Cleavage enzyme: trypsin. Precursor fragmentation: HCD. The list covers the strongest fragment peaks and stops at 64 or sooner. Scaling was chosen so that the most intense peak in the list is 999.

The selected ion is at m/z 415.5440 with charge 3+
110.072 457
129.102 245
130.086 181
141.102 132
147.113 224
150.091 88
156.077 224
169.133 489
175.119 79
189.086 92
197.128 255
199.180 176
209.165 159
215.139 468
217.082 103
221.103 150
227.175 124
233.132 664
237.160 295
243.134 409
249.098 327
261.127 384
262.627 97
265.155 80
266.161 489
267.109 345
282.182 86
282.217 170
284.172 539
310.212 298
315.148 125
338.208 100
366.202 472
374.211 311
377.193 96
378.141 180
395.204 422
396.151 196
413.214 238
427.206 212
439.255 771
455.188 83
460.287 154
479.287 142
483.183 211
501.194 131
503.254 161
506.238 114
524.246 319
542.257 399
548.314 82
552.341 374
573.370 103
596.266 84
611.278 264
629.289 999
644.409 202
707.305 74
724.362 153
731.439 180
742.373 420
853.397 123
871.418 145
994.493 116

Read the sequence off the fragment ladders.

The precursor ion (m/z 415.5440, charge 3+) has a neutral mass of 1243.610 Da.

Starting from water plus a proton (19.018), the y series reads from the C-terminus:
y1 147.113: +128.095 = K
y2 284.172: +137.059 = H
y3 413.214: +129.042 = E
y4 542.257: +129.043 = E
y5 629.289: +87.032 = S
y6 742.373: +113.084 = L/I
y7 871.418: +129.045 = E
Going from the last y ion to the whole peptide (MH+): 373.20 = unidentified residues

b ladder, starting at 1.007 for a proton, read from the N-terminus:
b2 261.127: +260.120 = a gap that could be L/I + M(+15.99), or P + Y
b3 374.211: +113.084 = L/I
b4 503.254: +129.043 = E

Partial sequence: (260.120 Da)LELSEEHK. I and L are not distinguished.

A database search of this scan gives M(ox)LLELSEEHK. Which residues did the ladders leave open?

The gap of 260.120 is M(ox)L, calculated 260.119.
Whole peptide: calculated 1243.612 Da, measured 1243.610.

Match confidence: almost certain
Peaks accounted for: immonium H at 110.072; y1-H2O at 129.102; y1-NH3 at 130.086; y1 at 147.113; int. SE-CO at 189.086; b2-CH4SO at 197.128; int. LL-CO at 199.180; int. LE-CO at 215.139; int. SE at 217.082; int. LL at 227.175; a2 at 233.132; int. LE at 243.134; int. EH-H2O at 249.098; b2 at 261.127; y4-H2O++ at 262.627; y2-H2O at 266.161; int. EH at 267.109; y2 at 284.172; b3-CH4SO at 310.212; y5++ at 315.148; b3 at 374.211; int. EEH-H2O at 378.141; y3-H2O at 395.204; int. EEH at 396.151; y3 at 413.214; y7-H2O++ at 427.206; b4-CH4SO at 439.255; int. SEEH at 483.183; b4 at 503.254; y4-H2O at 524.246; y4 at 542.257; b5-CH4SO at 552.341; y5-H2O at 611.278; y5 at 629.289; y6-H2O at 724.362; y6 at 742.373; y7-H2O at 853.397; y7 at 871.418